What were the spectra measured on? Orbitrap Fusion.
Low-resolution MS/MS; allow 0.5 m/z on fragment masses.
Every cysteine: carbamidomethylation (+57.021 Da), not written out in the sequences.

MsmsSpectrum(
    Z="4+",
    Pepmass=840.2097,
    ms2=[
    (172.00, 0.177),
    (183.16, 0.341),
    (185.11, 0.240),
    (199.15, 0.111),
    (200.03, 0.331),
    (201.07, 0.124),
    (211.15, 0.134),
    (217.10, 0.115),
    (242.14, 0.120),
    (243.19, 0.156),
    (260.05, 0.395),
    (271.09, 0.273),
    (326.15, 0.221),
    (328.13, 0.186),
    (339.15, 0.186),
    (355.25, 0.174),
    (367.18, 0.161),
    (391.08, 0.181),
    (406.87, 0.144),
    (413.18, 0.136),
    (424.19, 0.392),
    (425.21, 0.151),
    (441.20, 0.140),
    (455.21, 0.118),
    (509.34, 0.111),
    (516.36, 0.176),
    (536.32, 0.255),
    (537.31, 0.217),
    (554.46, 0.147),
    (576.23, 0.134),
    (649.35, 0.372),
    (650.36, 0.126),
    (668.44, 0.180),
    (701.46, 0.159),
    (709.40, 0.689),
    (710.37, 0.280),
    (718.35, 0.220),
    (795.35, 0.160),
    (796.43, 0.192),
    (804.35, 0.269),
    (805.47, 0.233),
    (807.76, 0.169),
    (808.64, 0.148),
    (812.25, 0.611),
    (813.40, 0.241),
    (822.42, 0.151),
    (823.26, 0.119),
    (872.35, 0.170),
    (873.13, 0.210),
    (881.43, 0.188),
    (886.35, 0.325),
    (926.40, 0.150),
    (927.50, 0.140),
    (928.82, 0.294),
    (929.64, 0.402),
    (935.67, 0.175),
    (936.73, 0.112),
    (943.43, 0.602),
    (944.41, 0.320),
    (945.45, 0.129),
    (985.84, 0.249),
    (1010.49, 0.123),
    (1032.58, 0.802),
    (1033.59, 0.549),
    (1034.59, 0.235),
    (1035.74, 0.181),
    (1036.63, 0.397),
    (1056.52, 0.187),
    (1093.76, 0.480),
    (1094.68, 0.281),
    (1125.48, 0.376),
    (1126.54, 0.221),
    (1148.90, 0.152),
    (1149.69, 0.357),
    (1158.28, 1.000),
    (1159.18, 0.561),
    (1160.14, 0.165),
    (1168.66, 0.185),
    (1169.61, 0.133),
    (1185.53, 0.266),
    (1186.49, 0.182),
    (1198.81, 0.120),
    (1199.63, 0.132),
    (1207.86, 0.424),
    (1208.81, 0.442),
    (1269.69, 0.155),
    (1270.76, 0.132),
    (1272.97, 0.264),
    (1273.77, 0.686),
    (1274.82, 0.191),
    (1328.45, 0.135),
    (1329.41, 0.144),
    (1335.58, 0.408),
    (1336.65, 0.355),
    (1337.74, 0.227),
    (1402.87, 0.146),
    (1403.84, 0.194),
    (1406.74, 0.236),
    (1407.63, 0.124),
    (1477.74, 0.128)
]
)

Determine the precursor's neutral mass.
That works out to 3356.810 Da: (m/z − 1.00728) × 4.

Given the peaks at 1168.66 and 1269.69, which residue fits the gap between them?
Gap 101.03: threonine (T), residue mass 101.05.

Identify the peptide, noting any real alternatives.
QAALGIMQMVEDTLIEHAHTK[Label:13C(6)15N(2)]PLLPSQLVR[Label:13C(6)15N(4)] (very high)

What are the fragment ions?
185.11 y1 | 709.40 y6 | 355.25 y6++ | 822.42 y7 | 1032.58 y9 | 1168.66 y10 | 1269.69 y11 | 1406.74 y12 | 1477.74 y13 | 985.84 y17++ | 1093.76 y19++ | 1158.28 y20++ | 1207.86 y21++ | 1402.87 y24++ | 200.03 b2 | 271.09 b3 | 441.20 b5 | 554.46 b6 | 367.18 b4-NH3 | 536.32 b6-H2O | 795.35 b8-H2O | 796.43 b8-NH3 | 926.40 b9-H2O | 172.00 a2 | 243.19 a3 | 872.35 b16++ or y15++ | 935.67 y8 or y24+++ | 710.37 y6 isotope | 1033.59 y9 isotope | 1169.61 y10 isotope | 1270.76 y11 isotope | 1407.63 y12 isotope

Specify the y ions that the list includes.
y1, y6, y7, y9, y10, y11, y12, y13, y17, y19, y20, y21 and y24.

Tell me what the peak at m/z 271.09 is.
At m/z 271.09 the ion is b3, which denotes the first 3 residues (QAA), charge 1+.

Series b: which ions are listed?
b2, b3, b5 and b6.

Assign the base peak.
The identity of the m/z 1158.28 peak is y20++: the last 20 residues (EDTLIEHAHTKPLLPSQLVR), charge 2+.